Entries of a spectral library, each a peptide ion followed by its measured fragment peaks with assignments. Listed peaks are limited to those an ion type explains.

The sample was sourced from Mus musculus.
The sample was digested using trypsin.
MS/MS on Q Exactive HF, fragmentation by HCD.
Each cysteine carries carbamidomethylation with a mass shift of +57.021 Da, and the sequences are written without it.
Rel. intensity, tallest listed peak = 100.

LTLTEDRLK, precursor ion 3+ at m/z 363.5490
129.103	35	y1-H2O
130.087	12	y1-NH3
147.113	15	y1
187.144	100	a2
197.129	17	b2-H2O
203.103	6	internal TE-CO
215.139	14	b2
231.098	5	internal TE
260.197	4	y2
381.211	5	y6²⁺
416.298	18	y3
502.226	8	internal TEDR
531.326	24	y4
642.358	7	y5-H2O
660.369	26	y5
743.406	7	y6-H2O
744.394	4	y6-NH3
761.416	65	y6
Assignment confidence: 0.99

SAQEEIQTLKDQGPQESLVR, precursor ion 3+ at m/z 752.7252
131.082	83	a2
159.077	56	b2
175.119	62	y1
287.136	24	b3
343.198	26	internal IQT
416.178	23	b4
474.304	51	y4
603.346	25	y5
828.459	65	y7
885.481	100	y8
996.513	30	y9-NH3
1013.539	59	y9
1128.567	76	y10
1256.657	39	y11
Assignment confidence: 0.99

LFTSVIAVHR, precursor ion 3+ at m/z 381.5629
110.072	24	imm. H
112.088	8	imm. R-NH3
120.081	100	imm. F
175.119	32	y1
189.087	7	internal TS
221.129	5	internal FT-CO
233.165	19	a2
249.124	11	internal FT
312.178	11	y2
394.220	6	y3-NH3
411.247	10	y3
482.284	39	y4
595.369	32	y5
781.469	10	y7
Assignment confidence: 0.99

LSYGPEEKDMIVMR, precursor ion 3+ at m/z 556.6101
136.076	86	imm. Y
158.093	17	y1-NH3
173.129	37	a2
175.119	100	y1
201.124	21	b2
405.229	28	y3
518.313	16	y4
649.354	37	y5
764.380	31	y6
892.476	19	y7
1021.518	20	y8
Assignment confidence: 0.99

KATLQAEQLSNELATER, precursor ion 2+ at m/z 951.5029
175.119	74	y1
183.113	24	b2-NH3
187.144	34	internal TL-CO
200.139	47	b2
215.139	22	internal TL
242.150	28	internal LQ
301.188	35	b3
343.198	24	internal TLQ
386.277	33	a4
405.209	39	y3
414.271	40	b4
476.247	54	y4
542.330	21	b5
589.331	60	y5
832.417	37	y7
919.450	100	y8
1032.533	69	y9
1033.536	88	y9 M+1
1143.568	35	y10-NH3
1160.593	67	y10
1289.633	64	y11
1360.672	96	y12
1471.711	42	y13-NH3
1488.723	30	y13
Assignment confidence: 0.99